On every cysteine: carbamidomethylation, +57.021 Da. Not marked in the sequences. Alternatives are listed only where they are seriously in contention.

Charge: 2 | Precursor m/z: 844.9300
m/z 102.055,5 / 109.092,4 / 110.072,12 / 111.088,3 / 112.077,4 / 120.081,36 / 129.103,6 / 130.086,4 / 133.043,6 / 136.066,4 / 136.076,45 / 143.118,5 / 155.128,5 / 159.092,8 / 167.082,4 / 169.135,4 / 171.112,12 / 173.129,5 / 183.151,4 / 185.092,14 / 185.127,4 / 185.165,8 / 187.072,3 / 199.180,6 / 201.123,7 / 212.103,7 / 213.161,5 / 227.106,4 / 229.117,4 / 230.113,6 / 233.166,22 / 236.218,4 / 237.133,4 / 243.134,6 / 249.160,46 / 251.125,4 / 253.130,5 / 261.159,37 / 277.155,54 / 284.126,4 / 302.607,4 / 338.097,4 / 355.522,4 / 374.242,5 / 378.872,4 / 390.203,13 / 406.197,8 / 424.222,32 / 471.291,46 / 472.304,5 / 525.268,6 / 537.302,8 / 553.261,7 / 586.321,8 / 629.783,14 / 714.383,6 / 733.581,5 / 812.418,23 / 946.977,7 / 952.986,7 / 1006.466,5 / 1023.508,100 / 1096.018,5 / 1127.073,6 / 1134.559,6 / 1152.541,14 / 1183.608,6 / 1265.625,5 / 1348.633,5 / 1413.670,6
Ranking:
* YLFLEPNPEDPLNK (prob. 99%)
Mass error: -0.2 ppm
Cleavages seen: 9 of 13
Source protein: NEDD8-conjugating enzyme Ubc12 (UBE2M, P61081)
Neutral mass: 1687.845 Da
Residues the ladder does not order: Y1-L2, P6-N7, P8-E9, N13-K14
Ion assignments:
102.06 immonium E
120.08 immonium F
129.10 y1-H2O
130.09 y1-NH3
136.08 immonium Y
212.10 PN internal
243.13 LE internal
249.16 a2
261.16 y2
277.16 b2
374.24 y3
390.20 FLE internal
424.22 b3
471.29 y4
537.30 b4
586.32 y5
812.42 y7
1006.47 y9-NH3
1023.51 y9
1134.56 y10-H2O
1152.54 y10
1265.63 y11

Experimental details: Origin (species): Homo sapiens. Sample conditions: material: formalin-fixed paraffin-embedded tumor tissue; clinical group: diffuse large B-cell lymphoma; mixed: patient tumor and super-SILAC cell line standard; extract: tryptic peptides, strong anion exchange fractionation. Acquired with HCD fragmentation.